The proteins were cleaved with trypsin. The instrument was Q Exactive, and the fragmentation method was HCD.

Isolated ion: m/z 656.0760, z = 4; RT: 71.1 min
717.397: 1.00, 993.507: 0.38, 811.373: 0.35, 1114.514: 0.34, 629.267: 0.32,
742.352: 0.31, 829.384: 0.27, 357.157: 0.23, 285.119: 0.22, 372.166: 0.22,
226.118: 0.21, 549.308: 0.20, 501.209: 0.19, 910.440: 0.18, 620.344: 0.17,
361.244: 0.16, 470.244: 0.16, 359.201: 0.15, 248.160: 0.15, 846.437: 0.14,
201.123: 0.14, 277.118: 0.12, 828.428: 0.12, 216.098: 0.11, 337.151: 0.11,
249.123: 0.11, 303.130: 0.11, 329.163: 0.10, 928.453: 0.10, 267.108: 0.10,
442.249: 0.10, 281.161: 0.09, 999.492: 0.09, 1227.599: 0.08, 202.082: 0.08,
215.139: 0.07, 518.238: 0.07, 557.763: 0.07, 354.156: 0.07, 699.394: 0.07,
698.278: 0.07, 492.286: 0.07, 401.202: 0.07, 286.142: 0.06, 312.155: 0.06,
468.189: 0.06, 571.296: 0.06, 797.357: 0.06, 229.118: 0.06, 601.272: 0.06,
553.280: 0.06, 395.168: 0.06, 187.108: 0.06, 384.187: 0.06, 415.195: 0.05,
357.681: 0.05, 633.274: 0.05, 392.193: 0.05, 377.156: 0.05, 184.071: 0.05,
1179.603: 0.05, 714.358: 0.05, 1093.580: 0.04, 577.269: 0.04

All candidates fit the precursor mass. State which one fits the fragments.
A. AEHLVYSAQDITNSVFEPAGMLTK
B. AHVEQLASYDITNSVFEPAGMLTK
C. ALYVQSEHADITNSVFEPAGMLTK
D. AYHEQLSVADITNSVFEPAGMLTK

The answer is D, AYHEQLSVADITNSVFEPAGMLTK. b and y ion matches: 15 for A, 14 for B, 15 for C and 21 for D.

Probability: 0.99
Peak annotations: y7 at 717.397, y9 at 993.507, b7-H2O at 811.373, b10 at 1114.514, b5 at 629.267, b6 at 742.352, b7 at 829.384, int(PAGM) at 357.157, int(TNS-H2O) at 285.119, b3 at 372.166, int(PAG) at 226.118, y5 at 549.308, b4 at 501.209, b8-H2O at 910.440, y6 at 620.344, y3 at 361.244, int(PAGML) at 470.244, y7^2 at 359.201, y2 at 248.160, y8 at 846.437, int(LS) at 201.123, int(FE) at 277.118, y8-H2O at 828.428, int(TN) at 216.098, int(FE-CO) at 249.123, int(TNS) at 303.130, b8 at 928.453, int(HE) at 267.108, b9 at 999.492, b11 at 1227.599, int(NS) at 202.082, int(IT) at 215.139, b10^2 at 557.763, b3-H2O at 354.156, y4 at 492.286, int(ADIT) at 401.202, int(VAD) at 286.142, int(DI) at 229.118, a5 at 601.272, int(HEQ) at 395.168, int(SV) at 187.108, b7^2 at 415.195, int(HEQ-H2O) at 377.156, int(NS-H2O) at 184.071, y11 at 1179.603, a6 at 714.358